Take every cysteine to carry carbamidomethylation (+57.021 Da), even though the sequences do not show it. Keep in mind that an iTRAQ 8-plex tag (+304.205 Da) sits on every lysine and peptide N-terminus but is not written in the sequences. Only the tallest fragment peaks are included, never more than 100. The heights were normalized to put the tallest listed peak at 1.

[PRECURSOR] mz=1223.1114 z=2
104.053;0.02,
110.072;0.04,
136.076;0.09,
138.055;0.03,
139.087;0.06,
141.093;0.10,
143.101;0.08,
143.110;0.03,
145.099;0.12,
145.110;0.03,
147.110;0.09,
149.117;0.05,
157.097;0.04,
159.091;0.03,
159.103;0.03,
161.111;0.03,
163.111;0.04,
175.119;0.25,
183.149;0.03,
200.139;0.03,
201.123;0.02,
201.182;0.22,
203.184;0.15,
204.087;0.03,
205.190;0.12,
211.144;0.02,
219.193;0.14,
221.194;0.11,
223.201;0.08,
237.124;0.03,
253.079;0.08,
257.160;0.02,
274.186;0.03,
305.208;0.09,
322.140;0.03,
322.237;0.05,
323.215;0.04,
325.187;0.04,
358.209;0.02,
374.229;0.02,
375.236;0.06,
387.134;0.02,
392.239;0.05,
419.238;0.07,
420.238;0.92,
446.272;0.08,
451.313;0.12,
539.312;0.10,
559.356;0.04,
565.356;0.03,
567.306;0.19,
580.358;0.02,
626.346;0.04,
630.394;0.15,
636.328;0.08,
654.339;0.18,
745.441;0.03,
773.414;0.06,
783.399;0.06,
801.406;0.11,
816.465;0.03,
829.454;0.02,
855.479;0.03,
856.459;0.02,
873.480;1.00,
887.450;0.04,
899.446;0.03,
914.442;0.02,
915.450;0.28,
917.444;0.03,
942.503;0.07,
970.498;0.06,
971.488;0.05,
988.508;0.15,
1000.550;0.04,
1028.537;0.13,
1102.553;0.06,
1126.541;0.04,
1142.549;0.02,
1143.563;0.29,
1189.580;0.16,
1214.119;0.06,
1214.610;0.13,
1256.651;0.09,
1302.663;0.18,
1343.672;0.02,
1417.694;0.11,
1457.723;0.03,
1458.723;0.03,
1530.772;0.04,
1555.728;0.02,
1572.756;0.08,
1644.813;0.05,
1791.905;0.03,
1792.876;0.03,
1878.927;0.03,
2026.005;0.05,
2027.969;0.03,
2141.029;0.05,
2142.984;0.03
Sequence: DFSFNIDISNN[+0.9840]GGEALATVR, probability 0.99
Theoretical neutral mass: 2444.2126 Da
Error: -1.8 ppm
Explained intensity: 67%
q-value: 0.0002
Measured neutral mass: 2444.208 Da
Residues whose order the peaks leave open: G13-E14
Ion assignments: y9 873.480, b1 420.238, b7 1143.563, b5 915.450, y1 175.119, b2 567.306, b3 654.339, y13 1302.663, y12 1189.580, y6 630.394, y10 988.508, prec-NH3^2 1214.610, b6 1028.537, y14 1417.694, b4 801.406, a2 539.312, b8 1256.651, b11 1572.756, b3-H2O 636.328, y4 446.272, y10-H2O 970.498, a4 773.414, y3 375.236, y11 1102.553, b4-H2O 783.399, prec-H2O^2 1214.119, y19 2026.005, y10-NH3 971.488, y16 1644.813, a1 392.239, a3 626.346, y5 559.356, b7-NH3 1126.541, y17-H2O^2 887.450, y15 1530.772, b10 M+1 1458.723, y18 1878.927, y8 816.465, y9-H2O 855.479, y2 274.186, y17 1791.905, b10 1457.723, int. IS 201.123, b9 1343.672, y9-NH3 856.459, b11-NH3 1555.728, y3-NH3 358.209, y2-NH3 257.160

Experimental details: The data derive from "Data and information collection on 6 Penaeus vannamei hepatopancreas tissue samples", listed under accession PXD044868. Organism of origin: Penaeus vannamei. Recorded for this sample: material: hepatopancreas; treatment: white spot syndrome virus infection; time: 12 h post infection. The proteins were cleaved with trypsin. Instrument | Q Exactive HF.